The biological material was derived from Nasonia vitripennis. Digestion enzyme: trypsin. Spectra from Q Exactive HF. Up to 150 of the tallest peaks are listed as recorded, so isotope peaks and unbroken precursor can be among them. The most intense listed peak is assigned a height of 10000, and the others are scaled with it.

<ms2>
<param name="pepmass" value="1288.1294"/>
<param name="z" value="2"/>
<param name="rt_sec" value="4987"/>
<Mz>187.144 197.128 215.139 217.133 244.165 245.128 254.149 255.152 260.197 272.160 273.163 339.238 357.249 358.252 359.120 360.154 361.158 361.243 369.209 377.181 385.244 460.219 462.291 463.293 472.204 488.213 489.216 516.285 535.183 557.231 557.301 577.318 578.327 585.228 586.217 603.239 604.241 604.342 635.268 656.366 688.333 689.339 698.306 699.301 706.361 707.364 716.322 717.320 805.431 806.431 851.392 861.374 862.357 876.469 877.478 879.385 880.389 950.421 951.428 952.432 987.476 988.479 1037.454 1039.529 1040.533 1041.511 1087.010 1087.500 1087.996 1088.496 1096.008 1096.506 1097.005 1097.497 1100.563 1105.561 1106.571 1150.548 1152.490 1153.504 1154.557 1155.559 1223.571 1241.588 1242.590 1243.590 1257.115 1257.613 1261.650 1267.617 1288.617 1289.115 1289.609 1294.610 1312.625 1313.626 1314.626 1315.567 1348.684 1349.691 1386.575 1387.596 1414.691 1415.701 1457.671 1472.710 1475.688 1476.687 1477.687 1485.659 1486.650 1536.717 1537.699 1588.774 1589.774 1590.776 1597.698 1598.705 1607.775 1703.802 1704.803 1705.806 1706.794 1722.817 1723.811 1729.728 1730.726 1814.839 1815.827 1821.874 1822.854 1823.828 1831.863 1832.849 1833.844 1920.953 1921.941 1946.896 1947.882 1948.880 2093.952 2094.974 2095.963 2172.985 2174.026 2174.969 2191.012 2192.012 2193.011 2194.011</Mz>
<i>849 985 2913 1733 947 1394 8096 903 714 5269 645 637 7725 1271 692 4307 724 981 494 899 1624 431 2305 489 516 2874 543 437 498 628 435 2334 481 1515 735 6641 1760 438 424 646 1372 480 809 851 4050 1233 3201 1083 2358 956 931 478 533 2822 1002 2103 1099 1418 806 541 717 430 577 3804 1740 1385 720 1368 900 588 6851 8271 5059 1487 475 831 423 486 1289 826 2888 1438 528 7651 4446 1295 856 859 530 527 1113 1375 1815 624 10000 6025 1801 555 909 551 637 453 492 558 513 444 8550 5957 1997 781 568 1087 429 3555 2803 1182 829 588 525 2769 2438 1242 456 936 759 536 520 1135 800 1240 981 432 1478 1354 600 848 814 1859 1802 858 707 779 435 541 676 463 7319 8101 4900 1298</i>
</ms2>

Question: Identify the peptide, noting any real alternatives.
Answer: ITGIPFDQDLYASDYAVEDTTLK (confidence 0.99)

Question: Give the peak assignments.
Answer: a2 = 187.144, b2-H2O = 197.128, b2 = 215.139, internal PF-CO = 217.133, a3 = 244.165, internal PF = 245.128, b3-H2O = 254.149, b3-H2O isotope = 255.152, y2 = 260.197, b3 = 272.160, b3 isotope = 273.163, a4 = 357.249, a4 isotope = 358.252, internal DQD = 359.120, internal PFD = 360.154, internal PFD isotope = 361.158, y3 = 361.243, b4 = 385.244, y4 = 462.291, y4 isotope = 463.293, internal DQDL = 472.204, internal PFDQ = 488.213, internal PFDQ isotope = 489.216, y5 = 577.318, y5 isotope = 578.327, internal PFDQD = 603.239, internal PFDQD isotope = 604.241, y6 = 706.361, y6 isotope = 707.364, internal PFDQDL = 716.322, internal PFDQDL isotope = 717.320, y7 = 805.431, y7 isotope = 806.431, y8 = 876.469, y8 isotope = 877.478, b9 = 987.476, b9 isotope = 988.479, y9 = 1039.529, y9 isotope = 1040.533, y19-H2O 2+ = 1087.010, y19-NH3 2+ = 1087.500, y19-NH3 2+ isotope = 1087.996, y19-NH3 2+ 2nd isotope = 1088.496, y19 2+ = 1096.008, y19 2+ isotope = 1096.506, y19 2+ 2nd isotope = 1097.005, b10 = 1100.563, y10 = 1154.557, y10 isotope = 1155.559, y11-H2O = 1223.571, y11 = 1241.588, y11 isotope = 1242.590, y11 2nd isotope = 1243.590, y12-H2O = 1294.610, y12 = 1312.625, y12 isotope = 1313.626, y12 2nd isotope = 1314.626, y13-H2O = 1457.671, y13 = 1475.688, y13 isotope = 1476.687, y13 2nd isotope = 1477.687, b14 = 1536.717, y14 = 1588.774, y14 isotope = 1589.774, y14 2nd isotope = 1590.776, y15 = 1703.802, y15 isotope = 1704.803, y15 2nd isotope = 1705.806, y16-NH3 = 1814.839, y16 = 1831.863, y17 = 1946.896, y18 = 2093.952, y19-H2O = 2172.985, y19 = 2191.012, y19 isotope = 2192.012, y19 2nd isotope = 2193.011, y19 3rd isotope = 2194.011

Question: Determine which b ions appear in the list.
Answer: b2, b3, b4, b9, b10 and b14.

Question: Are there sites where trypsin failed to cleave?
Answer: No.

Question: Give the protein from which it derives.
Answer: Peptidase M24 domain-containing protein (A0A7M7Q978), residues 331 to 353.

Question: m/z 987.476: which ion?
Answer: m/z 987.476 is due to b9, that is, the first 9 residues (ITGIPFDQD), charge 1+.